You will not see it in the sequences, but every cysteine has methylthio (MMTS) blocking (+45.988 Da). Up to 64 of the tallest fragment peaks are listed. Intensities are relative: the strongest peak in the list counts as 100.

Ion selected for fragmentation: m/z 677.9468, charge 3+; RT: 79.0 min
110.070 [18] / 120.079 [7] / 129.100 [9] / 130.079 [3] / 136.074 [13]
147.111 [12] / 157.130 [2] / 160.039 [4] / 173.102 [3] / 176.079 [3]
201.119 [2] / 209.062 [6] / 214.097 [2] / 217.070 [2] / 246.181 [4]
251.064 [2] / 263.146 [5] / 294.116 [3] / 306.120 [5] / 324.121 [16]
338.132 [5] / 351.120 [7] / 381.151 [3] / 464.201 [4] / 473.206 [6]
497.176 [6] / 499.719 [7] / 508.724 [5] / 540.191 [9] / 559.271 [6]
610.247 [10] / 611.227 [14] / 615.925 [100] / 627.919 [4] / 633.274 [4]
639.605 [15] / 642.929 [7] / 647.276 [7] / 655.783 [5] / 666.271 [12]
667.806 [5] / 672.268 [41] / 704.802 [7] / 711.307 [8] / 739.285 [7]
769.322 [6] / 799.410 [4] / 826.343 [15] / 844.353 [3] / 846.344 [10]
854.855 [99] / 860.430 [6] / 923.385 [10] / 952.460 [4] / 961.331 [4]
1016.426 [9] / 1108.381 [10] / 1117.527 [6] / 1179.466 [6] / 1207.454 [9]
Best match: DAHGNEVVTAYNQASECR and a sodium ion in place of a proton (+21.982 Da), position not fixed by the fragments - fairly confident, 90%
Source protein: EGF-like domain-containing protein (HPBE_LOCUS12017, A0A183FUV5) | Taxon: Heligmosomoides polygyrus
Ion assignments:
110.070 [18] = imm(H) / 120.079 [7] = ? / 129.100 [9] = ? / 130.079 [3] = ? / 136.074 [13] = imm(Y)
147.111 [12] = ? / 157.130 [2] = ? / 160.039 [4] = ? / 173.102 [3] = ? / 176.079 [3] = ?
201.119 [2] = ? / 209.062 [6] = ? / 214.097 [2] = ? / 217.070 [2] = ? / 246.181 [4] = ?
251.064 [2] = ? / 263.146 [5] = ? / 294.116 [3] = ? / 306.120 [5] = y5²⁺ / 324.121 [16] = ?
338.132 [5] = ? / 351.120 [7] = ? / 381.151 [3] = b4 / 464.201 [4] = b9-H2O²⁺ / 473.206 [6] = b9²⁺
497.176 [6] = ? / 499.719 [7] = b10-H2O²⁺ / 508.724 [5] = b10²⁺ / 540.191 [9] = y4 / 559.271 [6] = ?
610.247 [10] = ? / 611.227 [14] = y5 / 615.925 [100] = y16³⁺ / 627.919 [4] = ? / 633.274 [4] = ?
639.605 [15] = y17³⁺ / 642.929 [7] = ? / 647.276 [7] = b12²⁺ / 655.783 [5] = ? / 666.271 [12] = ?
667.806 [5] = ? / 672.268 [41] = prec-NH3³⁺ / 704.802 [7] = ? / 711.307 [8] = b13²⁺ / 739.285 [7] = y6
769.322 [6] = y13²⁺ / 799.410 [4] = ? / 826.343 [15] = y14²⁺ / 844.353 [3] = b8 / 846.344 [10] = b16-NH3²⁺
854.855 [99] = b16²⁺ / 860.430 [6] = ? / 923.385 [10] = y16²⁺ / 952.460 [4] = ? / 961.331 [4] = ?
1016.426 [9] = ? / 1108.381 [10] = ? / 1117.527 [6] = ? / 1179.466 [6] = ? / 1207.454 [9] = ?

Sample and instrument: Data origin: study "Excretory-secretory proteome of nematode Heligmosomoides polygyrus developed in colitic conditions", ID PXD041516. Sampled organism(s): Heligmosomoides polygyrus bakeri. Sample details: material: excretory-secretory products; time: L4 stage (6 days post infection). The proteins underwent trypsin digestion. Which instrument? LTQ Orbitrap Elite.